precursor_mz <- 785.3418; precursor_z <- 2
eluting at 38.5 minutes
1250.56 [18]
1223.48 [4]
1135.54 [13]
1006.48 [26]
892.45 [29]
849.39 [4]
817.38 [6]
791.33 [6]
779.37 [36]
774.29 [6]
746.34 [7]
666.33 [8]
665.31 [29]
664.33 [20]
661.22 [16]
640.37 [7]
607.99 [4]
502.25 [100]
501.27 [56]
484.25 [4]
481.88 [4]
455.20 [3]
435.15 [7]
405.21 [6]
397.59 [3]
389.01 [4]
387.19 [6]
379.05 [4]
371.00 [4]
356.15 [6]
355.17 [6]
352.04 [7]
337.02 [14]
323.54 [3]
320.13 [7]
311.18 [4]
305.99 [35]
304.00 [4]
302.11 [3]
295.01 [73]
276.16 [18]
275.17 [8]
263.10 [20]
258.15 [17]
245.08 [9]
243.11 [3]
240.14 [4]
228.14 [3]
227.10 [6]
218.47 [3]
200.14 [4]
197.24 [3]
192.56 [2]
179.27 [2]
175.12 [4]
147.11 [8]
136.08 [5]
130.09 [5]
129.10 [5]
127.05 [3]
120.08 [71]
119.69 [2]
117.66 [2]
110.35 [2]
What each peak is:
imm(F)	120.08
y1-H2O	129.10
y1-NH3	130.09
imm(Y)	136.08
y1	147.11
int. NL-CO	200.14
int. PE	227.10
int. NL	228.14
int. DE	245.08
y2-H2O	258.15
int. DF	263.10
y2	276.16
b3-H2O	302.11
b3	320.13
int. PEQ[Deamidated]	356.15
y3-H2O	387.19
y3	405.21
b4	435.15
y4-H2O	484.25
y4	502.25
b6-NH3	661.22
y5	665.31
b7-NH3	774.29
y6	779.37
b7	791.33
y7	892.45
y8	1006.48
y9	1135.54
y10	1250.56
Proposed peptide: GDFDENLNYPEQ[Deamidated]K, 0.90; else GDFDENLN[Deamidated]YPEQK, 0.05
Chemical formula: C68H96N16O27
Calculated monoisotopic mass: 1568.6631 Da
Precursor mass error: +3.8 ppm
Matched intensity: 60%
Bonds covered: 10 of 12
Precursor neutral mass: 1568.669 Da
Residues whose order the peaks leave open: G1-F3

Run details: Species: Homo sapiens. Digestion: trypsin. The technique used to fragment the peptides was HCD.